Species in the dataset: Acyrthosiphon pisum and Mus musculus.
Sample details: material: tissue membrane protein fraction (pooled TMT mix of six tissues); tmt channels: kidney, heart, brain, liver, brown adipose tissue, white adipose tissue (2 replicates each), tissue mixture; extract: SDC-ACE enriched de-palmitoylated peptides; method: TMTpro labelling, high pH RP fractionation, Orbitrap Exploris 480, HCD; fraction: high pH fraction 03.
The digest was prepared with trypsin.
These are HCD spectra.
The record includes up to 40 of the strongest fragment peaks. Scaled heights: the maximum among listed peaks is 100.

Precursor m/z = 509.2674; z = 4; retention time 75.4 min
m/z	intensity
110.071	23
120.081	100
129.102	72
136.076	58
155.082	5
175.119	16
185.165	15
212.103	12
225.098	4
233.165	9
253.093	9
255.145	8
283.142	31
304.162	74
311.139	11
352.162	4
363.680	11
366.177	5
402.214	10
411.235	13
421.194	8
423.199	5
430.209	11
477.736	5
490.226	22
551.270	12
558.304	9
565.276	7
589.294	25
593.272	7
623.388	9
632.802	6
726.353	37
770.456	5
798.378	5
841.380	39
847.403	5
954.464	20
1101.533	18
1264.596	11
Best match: VLKPGGAFYFIDHVADER 0.99
Mods: none; Formula: C95H140N24O26; Precursor error: +1.7 ppm; Matched intensity: 83%; Bond coverage: 11 of 17; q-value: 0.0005; From protein: Thiol methyltransferase 1A3 (Tmt1a3, G3X9G9); Residues: 163-180
Matched peaks:
110.071	23	imm(H)
120.081	100	imm(F)
129.102	72	none
136.076	58	imm(Y)
155.082	5	internal PG
175.119	16	y1
185.165	15	a2
212.103	12	internal PGG
225.098	4	internal DH-CO
233.165	9	none
253.093	9	internal DH
255.145	8	none
283.142	31	internal PGGA
304.162	74	y2
311.139	11	internal FY
352.162	4	internal DHV
363.680	11	y6^2
366.177	5	internal IDH
402.214	10	none
411.235	13	none
421.194	8	y7^2
423.199	5	internal DHVA
430.209	11	internal PGGAF
477.736	5	y8^2
490.226	22	y4
551.270	12	y9^2
558.304	9	none
565.276	7	y15^3
589.294	25	y5
593.272	7	internal PGGAFY
623.388	9	b7
632.802	6	y10^2
726.353	37	y6
770.456	5	b8
798.378	5	none
841.380	39	y7
847.403	5	y15^2
954.464	20	y8
1101.533	18	y9
1264.596	11	y10